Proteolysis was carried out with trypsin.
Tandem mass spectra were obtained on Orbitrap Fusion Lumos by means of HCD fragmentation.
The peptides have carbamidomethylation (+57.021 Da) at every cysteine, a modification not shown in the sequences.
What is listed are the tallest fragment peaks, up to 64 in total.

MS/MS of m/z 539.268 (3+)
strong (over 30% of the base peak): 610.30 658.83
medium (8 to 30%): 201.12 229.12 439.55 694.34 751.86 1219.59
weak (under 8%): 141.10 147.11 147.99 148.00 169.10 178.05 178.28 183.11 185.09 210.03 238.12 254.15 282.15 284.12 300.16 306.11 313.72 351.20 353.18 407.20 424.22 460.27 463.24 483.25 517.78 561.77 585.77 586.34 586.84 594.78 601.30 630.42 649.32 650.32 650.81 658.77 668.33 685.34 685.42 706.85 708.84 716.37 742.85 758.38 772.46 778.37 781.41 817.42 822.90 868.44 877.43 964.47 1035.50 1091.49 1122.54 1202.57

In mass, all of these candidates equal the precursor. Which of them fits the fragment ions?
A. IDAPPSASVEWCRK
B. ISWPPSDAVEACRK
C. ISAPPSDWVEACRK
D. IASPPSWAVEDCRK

IDAPPSASVEWCRK, labeled A. Matches among the b and y ions: 16 for A, 5 for B, 5 for C and 4 for D.

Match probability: 0.99
Matched peaks: 147.11 = y1; 463.24 = y3; 649.32 = y4; 778.37 = y5; 877.43 = y6; 964.47 = y7; 1035.50 = y8; 1122.54 = y9; 561.77 = y9 2+; 1219.59 = y10; 610.30 = y10 2+; 658.83 = y11 2+; 439.55 = y11 3+; 694.34 = y12 2+; 751.86 = y13 2+; 229.12 = b2; 300.16 = b3; 1202.57 = y10-NH3; 601.30 = y10-H2O 2+; 685.34 = y12-H2O 2+; 742.85 = y13-H2O 2+; 282.15 = b3-H2O; 201.12 = a2; 141.10 = int(AP-CO); 169.10 = int(AP); 185.09 = int(PS); 284.12 = int(DAP); 353.18 = int(APPS)